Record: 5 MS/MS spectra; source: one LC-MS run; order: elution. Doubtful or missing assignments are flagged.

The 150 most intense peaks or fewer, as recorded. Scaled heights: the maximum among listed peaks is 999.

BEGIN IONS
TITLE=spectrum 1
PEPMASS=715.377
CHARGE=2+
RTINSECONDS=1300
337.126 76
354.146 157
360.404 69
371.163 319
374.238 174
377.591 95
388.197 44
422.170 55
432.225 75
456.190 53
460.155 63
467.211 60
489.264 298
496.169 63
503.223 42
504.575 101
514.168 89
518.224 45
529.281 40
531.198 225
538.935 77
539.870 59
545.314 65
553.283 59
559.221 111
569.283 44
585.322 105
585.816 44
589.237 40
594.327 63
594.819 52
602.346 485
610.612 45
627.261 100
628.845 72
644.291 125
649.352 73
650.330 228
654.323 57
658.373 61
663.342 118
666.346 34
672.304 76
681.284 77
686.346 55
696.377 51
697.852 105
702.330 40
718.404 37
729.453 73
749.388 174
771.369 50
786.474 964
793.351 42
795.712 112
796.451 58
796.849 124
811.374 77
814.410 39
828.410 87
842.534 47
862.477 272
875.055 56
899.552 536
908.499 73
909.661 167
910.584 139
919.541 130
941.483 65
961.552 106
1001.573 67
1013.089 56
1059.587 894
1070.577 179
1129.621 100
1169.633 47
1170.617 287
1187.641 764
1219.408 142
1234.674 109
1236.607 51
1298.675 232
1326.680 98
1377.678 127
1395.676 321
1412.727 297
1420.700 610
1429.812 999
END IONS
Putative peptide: NQQC(cam)LALLDAVK(cam)
How sure: outside chance
Lower-ranked matches: NQQC(cam)LALLD(cam)AVK - outside chance
Annotation under the best match: y3 at 374.238, y4 at 489.264, y5 at 602.346, y7 at 786.474, y8 at 899.552, y9 at 1059.587, y10 at 1187.641, y10 2+ at 594.327, b3 at 371.163, b4 at 531.198, b5 at 644.291, b7 at 828.410, b8 at 941.483, y5-NH3 at 585.322, y10-H2O at 1169.633, y10-NH3 at 1170.617, y10-NH3 2+ at 585.816, y11-NH3 at 1298.675, y11-H2O 2+ at 649.352, b3-NH3 at 354.146, b4-NH3 at 514.168, b5-NH3 at 627.261, b7-NH3 at 811.374

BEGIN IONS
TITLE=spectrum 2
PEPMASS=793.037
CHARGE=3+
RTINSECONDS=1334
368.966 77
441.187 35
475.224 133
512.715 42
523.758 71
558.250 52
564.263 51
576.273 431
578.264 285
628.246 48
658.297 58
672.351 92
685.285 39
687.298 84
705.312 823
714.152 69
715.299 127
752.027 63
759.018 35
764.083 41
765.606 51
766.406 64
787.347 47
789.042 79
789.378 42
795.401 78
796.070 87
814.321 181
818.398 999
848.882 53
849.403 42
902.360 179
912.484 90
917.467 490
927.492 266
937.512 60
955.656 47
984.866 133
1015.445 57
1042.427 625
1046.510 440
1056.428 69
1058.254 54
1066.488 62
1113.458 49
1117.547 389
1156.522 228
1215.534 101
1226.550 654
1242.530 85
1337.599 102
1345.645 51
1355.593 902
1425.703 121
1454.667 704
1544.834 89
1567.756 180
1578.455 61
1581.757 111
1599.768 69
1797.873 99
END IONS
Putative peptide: GM(ox)GPVGGC(cam)GELDIAEVIETNDAR picked at isotope +1
How sure: probable
Annotation: y4 at 475.224, y5 at 576.273, y6 at 705.312, y7 at 818.398, y8 at 917.467, y9 at 1046.510, y9 2+ at 523.758, y10 at 1117.547, y12 at 1345.645, y6-H2O at 687.298

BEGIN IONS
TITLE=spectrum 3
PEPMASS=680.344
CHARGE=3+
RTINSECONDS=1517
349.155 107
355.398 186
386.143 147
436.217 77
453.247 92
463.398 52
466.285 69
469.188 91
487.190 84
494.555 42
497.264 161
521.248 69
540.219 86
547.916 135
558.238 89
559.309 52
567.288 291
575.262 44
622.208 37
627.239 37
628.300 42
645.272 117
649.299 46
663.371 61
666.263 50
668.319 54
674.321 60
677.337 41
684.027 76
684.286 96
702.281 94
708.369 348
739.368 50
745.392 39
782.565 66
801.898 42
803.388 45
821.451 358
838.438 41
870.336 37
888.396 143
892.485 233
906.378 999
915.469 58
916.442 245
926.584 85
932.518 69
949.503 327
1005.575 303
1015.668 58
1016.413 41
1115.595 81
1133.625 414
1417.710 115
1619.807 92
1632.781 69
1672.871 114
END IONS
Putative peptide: LAPLATNPNLQPC(cam)QTASGW
How sure: probable
Annotation: y3 at 349.155, y6 at 649.299, y8 at 906.378, b9 at 892.485, b10 at 1005.575, b11 at 1133.625, b15 at 1619.807, y9-H2O at 1016.413, b7-H2O at 663.371, b16-H2O at 1672.871, int(PNLQ) at 453.247, int(PC(cam)QTA) at 558.238

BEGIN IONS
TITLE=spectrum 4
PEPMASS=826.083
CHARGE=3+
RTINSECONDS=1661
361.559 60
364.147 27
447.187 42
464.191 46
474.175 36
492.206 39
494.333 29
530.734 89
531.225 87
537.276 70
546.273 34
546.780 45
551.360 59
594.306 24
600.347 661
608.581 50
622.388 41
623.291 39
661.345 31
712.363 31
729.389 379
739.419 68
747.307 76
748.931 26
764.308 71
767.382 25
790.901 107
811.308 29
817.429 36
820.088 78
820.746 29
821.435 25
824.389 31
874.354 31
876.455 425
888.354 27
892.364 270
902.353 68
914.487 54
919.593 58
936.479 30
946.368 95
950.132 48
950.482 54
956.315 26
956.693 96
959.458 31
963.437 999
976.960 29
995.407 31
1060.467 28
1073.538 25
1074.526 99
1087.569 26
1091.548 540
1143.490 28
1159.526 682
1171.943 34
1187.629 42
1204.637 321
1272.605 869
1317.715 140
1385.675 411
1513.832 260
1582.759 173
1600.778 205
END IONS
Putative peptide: (cam)-YGWNDAQAPVIIQSFEPTNLR
How sure: favoured
Annotation: y5 at 600.347, y6 at 729.389, y7 at 876.455, y9 at 1091.548, y9 2+ at 546.273, y10 at 1204.637, y11 at 1317.715, y13 at 1513.832, b3 at 464.191, b6 at 764.308, b7 at 892.364, b9 at 1060.467, b10 at 1159.526, b11 at 1272.605, b12 at 1385.675, b14 at 1600.778, y6-NH3 at 712.363, y9-H2O at 1073.538, y9-NH3 at 1074.526, y9-H2O 2+ at 537.276, y10-NH3 at 1187.629, y10-NH3 2+ at 594.306, b7-H2O at 874.354, b8-NH3 at 946.368, b14-H2O at 1582.759, prec-H2O 3+ at 820.088, int(QSFE) at 492.206

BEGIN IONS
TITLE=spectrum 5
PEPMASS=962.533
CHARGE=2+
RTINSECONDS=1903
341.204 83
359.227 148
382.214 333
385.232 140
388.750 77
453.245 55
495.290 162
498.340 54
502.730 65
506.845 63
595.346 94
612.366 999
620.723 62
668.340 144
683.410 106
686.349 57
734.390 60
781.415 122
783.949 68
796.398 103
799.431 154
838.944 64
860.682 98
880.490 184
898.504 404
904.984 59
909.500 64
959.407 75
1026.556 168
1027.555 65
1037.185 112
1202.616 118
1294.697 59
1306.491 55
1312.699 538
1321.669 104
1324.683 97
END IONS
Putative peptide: not identified

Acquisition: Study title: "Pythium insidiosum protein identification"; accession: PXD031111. Sample organism: Pythium sp. PV So7. Sample conditions: strain: Pi-S; material: cell-free culture filtrate; medium: Sabouraud dextrose broth; time: 7 days; treatment: 37 °C (body temperature). The protease used was trypsin. MS instrument: Bruker Daltonics micrOTOF series.